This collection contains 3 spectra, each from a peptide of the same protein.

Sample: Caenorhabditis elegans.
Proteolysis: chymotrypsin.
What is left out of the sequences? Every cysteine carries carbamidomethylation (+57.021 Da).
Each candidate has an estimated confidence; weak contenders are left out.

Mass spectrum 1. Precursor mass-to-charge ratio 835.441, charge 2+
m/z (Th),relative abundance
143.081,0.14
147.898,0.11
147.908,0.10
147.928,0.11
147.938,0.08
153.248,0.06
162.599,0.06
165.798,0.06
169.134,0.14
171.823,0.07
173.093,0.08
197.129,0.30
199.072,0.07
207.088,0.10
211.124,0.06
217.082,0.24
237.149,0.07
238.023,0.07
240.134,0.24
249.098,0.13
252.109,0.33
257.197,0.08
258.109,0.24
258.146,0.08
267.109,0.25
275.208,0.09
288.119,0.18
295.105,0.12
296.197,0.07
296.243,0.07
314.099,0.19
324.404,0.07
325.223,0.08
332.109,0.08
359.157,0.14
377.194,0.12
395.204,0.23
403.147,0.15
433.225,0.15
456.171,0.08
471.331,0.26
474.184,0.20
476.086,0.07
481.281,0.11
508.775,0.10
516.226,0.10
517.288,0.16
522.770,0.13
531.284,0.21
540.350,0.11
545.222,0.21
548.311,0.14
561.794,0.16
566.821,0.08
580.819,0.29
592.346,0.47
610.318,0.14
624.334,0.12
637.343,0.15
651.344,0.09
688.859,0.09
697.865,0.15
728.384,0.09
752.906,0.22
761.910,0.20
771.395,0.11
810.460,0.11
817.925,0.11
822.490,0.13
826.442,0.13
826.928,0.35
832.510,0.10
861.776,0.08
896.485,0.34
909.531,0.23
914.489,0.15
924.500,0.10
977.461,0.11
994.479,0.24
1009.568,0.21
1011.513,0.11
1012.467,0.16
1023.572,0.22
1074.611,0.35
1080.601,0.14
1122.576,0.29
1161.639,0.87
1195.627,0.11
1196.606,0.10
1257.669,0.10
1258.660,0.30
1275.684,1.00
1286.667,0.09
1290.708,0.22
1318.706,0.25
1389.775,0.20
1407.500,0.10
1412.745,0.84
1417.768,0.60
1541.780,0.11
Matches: {"KEHNSGANRKPVVSF": "confident"}
Fragment annotation: 169.134: internal-PV-CO, 197.129: internal-PV, 240.134: b2-H2O, 249.098: internal-EH-H2O, 252.109: internal-HN, 258.146: b2, 267.109: internal-EH, 296.197: internal-PVV, 325.223: internal-KPV, 377.194: b3-H2O, 395.204: b3, 548.311: y5, 561.794: b10^2, 610.318: b11^2, 651.344: b12-NH3^2, 697.865: y13-H2O^2, 752.906: b14^2, 771.395: y14^2, 826.442: precursor-H2O^2, 826.928: precursor-NH3^2, 832.510: y7, 977.461: b9-NH3, 994.479: b9, 1074.611: y10, 1122.576: b10, 1161.639: y11, 1257.669: y12-H2O, 1258.660: y12-NH3, 1275.684: y12, 1290.708: a12, 1318.706: b12, 1389.775: a13, 1412.745: y13, 1417.768: b13, 1541.780: y14

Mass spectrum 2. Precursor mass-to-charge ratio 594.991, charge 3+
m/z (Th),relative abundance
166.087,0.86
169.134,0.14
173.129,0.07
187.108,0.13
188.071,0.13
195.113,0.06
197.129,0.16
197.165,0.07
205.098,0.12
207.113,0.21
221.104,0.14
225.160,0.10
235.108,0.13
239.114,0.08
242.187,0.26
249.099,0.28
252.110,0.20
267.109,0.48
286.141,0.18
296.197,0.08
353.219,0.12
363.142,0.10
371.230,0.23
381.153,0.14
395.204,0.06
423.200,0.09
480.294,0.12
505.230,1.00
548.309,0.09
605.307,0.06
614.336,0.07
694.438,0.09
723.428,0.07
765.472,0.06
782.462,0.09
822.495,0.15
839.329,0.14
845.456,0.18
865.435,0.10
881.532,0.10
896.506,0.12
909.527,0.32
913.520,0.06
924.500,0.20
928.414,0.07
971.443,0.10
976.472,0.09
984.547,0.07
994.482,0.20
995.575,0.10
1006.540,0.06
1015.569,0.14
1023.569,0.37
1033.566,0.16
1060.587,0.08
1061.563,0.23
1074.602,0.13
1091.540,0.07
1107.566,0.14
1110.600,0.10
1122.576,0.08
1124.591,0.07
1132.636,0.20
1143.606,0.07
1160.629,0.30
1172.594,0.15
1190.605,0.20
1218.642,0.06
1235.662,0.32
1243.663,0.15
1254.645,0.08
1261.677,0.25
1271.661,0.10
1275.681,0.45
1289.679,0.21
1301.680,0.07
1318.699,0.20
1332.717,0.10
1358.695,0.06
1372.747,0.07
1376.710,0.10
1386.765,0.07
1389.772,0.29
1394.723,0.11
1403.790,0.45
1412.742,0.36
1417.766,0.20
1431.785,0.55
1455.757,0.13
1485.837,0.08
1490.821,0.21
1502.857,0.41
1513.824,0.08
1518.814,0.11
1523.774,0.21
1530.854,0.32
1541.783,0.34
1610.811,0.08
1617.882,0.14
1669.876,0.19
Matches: {"LKEHNSGANRKPVVSF": "confident"}
Fragment annotation: 166.087: y1, 225.160: b2-NH3, 235.108: y2-H2O, 242.187: b2, 296.197: internal-PVV, 353.219: b3-H2O, 363.142: internal-EHN-H2O, 371.230: b3, 381.153: internal-EHN, 395.204: internal-KEH, 548.309: y5, 605.307: b5-NH3, 1074.602: y10, 1107.566: b10, 1218.642: b11-NH3, 1235.662: b11, 1275.681: y12, 1332.717: b12, 1394.723: y13-H2O, 1403.790: a13, 1412.742: y13, 1431.785: b13, 1502.857: a14, 1513.824: b14-NH3, 1523.774: y14-H2O, 1530.854: b14, 1541.783: y14, 1617.882: b15, 1669.876: y15

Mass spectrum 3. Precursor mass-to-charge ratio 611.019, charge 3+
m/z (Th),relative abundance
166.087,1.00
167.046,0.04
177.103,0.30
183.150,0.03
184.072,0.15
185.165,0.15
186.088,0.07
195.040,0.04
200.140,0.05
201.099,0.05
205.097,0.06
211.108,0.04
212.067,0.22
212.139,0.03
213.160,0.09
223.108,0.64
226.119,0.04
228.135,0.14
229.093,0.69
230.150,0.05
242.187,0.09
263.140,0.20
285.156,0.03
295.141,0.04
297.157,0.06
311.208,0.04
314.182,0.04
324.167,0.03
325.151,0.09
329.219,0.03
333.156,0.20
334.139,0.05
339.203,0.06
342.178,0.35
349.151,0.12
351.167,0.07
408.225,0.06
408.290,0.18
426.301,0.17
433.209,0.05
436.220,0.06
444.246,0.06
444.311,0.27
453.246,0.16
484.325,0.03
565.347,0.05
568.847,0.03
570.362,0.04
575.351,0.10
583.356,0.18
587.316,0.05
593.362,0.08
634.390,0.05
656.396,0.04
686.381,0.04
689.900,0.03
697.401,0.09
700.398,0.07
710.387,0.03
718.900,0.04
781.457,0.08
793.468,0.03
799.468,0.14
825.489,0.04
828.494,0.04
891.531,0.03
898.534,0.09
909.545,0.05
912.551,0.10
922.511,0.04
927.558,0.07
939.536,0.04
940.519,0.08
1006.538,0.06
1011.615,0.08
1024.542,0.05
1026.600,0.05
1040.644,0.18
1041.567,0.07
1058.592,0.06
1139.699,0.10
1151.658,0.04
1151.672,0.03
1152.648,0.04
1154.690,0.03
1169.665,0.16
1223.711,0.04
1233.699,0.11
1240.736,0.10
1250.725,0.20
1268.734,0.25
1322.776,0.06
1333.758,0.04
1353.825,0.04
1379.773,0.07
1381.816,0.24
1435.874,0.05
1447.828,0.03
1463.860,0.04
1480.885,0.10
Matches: {"NNLKINKDTKVIVQGF": "confident"}
Fragment annotation: 166.087: y1, 185.165: internal-VI-CO, 186.088: internal-QG, 200.140: internal-NL-CO, 201.099: a2, 205.097: y2-H2O, 212.067: b2-NH3, 212.139: internal-TK-H2O, 213.160: internal-VI, 223.108: y2, 228.135: internal-NL, 229.093: b2, 230.150: internal-TK, 242.187: internal-LK, 285.156: internal-VQG, 311.208: internal-TKV-H2O, 314.182: a3, 324.167: b3-H2O, 325.151: b3-NH3, 329.219: internal-TKV, 333.156: y3-H2O, 334.139: y3-NH3, 342.178: b3, 351.167: y3, 433.209: y4-NH3, 444.246: internal-DTKV, 453.246: b4-NH3, 484.325: internal-KINK, 565.347: b5-H2O, 583.356: b5, 697.401: b6, 793.468: y14-NH3^2, 825.489: b7, 891.531: y8, 922.511: b8-H2O, 940.519: b8, 1024.542: b9-NH3, 1041.567: b9, 1151.658: b10-H2O, 1152.648: b10-NH3, 1169.665: b10, 1240.736: a11, 1250.725: b11-H2O, 1268.734: b11, 1353.825: a12, 1381.816: b12, 1463.860: b13-NH3, 1480.885: b13

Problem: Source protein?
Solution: Succinate--CoA ligase [ADP/GDP-forming] subunit alpha, mitochondrial (sucl-1, P53596).

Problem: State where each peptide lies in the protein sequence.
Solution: NNLKINKDTKVIVQGF (26-41), LKEHNSGANRKPVVSF (248-263), KEHNSGANRKPVVSF (249-263).

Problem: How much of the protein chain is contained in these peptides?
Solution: That is 32 of 322 residues, so 10%.